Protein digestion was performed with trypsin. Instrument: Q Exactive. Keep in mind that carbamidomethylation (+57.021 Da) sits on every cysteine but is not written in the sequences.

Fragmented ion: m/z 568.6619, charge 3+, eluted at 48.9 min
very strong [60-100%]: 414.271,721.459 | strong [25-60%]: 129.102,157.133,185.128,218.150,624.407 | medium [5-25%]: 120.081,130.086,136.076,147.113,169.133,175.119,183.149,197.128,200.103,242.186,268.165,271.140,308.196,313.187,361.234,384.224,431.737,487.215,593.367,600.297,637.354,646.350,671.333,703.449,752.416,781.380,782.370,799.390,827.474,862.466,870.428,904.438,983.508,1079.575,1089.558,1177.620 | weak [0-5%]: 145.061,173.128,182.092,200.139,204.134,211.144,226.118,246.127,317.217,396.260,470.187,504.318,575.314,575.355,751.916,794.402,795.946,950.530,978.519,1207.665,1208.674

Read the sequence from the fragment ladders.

The neutral mass calculated from the precursor m/z 568.6619 and charge 3+ is 1702.964 Da.

Series: y; read from: C-terminus; start: water plus a proton (19.018):
y1 147.113: +128.095 = K
y2 218.150: +71.037 = A
y3 317.217: +99.067 = V
y4 414.271: +97.054 = P
y6 624.407: +210.136 = a gap consistent with L/I + P
y7 721.459: +97.052 = P
y9 950.530: +229.071 = a gap consistent with D + N
y10 1079.575: +129.045 = E
y11 1207.665: +128.090 = K
Gap between the last y ion and the whole peptide (MH+): 496.31 = a gap, left open

b ladder as read from the N-terminus, with a proton (1.007) as the base:
b2 185.128: +184.121 = a gap consistent with A + L/I
b3 313.187: +128.059 = Q
b4 384.224: +71.037 = A
b 983.508: +599.284 = a gap, left open
b 1177.620: +194.112 = tentatively P + P

Between the cleavages of b 384.224 and y 1207.665, by the precursor mass: 113.09 = L/I
Between the cleavages of b 1177.620 and y 624.407, by the precursor mass: 97.05 = P
Between the cleavages of b 1177.620 and y 414.271, by the precursor mass: 113.09 = L/I

So far the sequence reads (184.121 Da)QALKE(229.071 Da)PPLPVAK, with masses in place of the unread parts. L is written for L/I.

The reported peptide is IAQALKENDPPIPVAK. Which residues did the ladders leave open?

IA weighs 184.121, for the gap of 184.121.
ND weighs 229.070, for the gap of 229.071.
Its calculated mass is 1702.962 Da, and the precursor gives 1702.964.

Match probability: 99%
Peaks accounted for: 414.271 (y4); 721.459 (y7); 157.133 (a2); 129.102 (y1-H2O); 624.407 (y6); 218.150 (y2); 185.128 (b2); 361.234 (y7²⁺); 268.165 (PVA internal); 147.113 (y1); 271.140 (AQA internal); 313.187 (b3); 200.103 (AQ internal); 487.215 (KEND internal); 130.086 (y1-NH3); 197.128 (PV internal); 169.133 (PV-CO internal); 384.224 (b4); 308.196 (PPI internal); 983.508 (b9); 752.416 (y14-NH3²⁺+i); 1079.575 (y10); 242.186 (LK internal); 1177.620 (b11); 183.149 (PI-CO internal); 795.946 (y15²⁺); 200.139 (y2-H2O); 211.144 (PI internal); 504.318 (PPIPV internal); 317.217 (y3); 751.916 (y14-NH3²⁺); 1208.674 (y11+i); 396.260 (y4-H2O); 575.355 (PPIPVA internal); 1207.665 (y11); 950.530 (y9)